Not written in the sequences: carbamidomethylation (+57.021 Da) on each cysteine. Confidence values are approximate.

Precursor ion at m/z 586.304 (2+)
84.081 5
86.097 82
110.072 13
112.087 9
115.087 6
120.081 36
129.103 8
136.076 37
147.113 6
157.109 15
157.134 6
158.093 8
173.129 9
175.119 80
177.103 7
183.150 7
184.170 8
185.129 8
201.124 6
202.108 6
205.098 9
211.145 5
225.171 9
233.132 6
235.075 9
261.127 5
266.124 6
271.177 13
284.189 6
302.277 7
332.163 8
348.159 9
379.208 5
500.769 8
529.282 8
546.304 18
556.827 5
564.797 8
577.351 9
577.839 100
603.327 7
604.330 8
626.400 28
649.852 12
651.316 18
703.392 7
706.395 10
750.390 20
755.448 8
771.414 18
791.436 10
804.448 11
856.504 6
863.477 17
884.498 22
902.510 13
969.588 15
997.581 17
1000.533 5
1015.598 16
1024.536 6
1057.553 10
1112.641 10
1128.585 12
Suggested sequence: FGYTVENLTK
P(correct): 99%
Other possibilities: none in contention
Modifications: none
Monoisotopic mass: 1170.5921 Da
Share of listed intensity explained: 23%
Bonds covered: 5 of 9
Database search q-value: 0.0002
Protein match: transketolase (Esi_0198_0021, D8LHQ1)
Order not shown by the fragments: T4-V5, E6-T9
Fragment matches: immonium L/I at 86.097, immonium Y at 136.076, immonium F at 120.081, y7 at 804.448, b2 at 205.098, y5 at 604.330, y1-H2O at 129.103, a2 at 177.103, y1 at 147.113, y9 at 1024.536, immonium K-NH3 at 84.081
Looks chimeric with: RLFEGPALLR [z=2] - y1 at 175.119, b4 at 546.304, b5 at 603.327, y6 at 626.400, y7 at 755.448, b7 at 771.414, b8 at 884.498, y8 at 902.510, b9 at 997.581, y9 at 1015.598

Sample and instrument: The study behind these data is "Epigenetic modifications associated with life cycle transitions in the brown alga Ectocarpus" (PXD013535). Sample organism: Ectocarpus siliculosus. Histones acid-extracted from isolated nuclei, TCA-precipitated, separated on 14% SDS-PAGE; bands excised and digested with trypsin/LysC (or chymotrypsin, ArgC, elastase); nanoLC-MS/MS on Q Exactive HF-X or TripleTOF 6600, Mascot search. Sample conditions: strain: Ec32; material: histones from isolated nuclei; extract: acid-extracted histones, SDS-PAGE gel band, protease digest. Protease for the digest: trypsin. MS/MS on Q Exactive HF-X, fragmentation by HCD.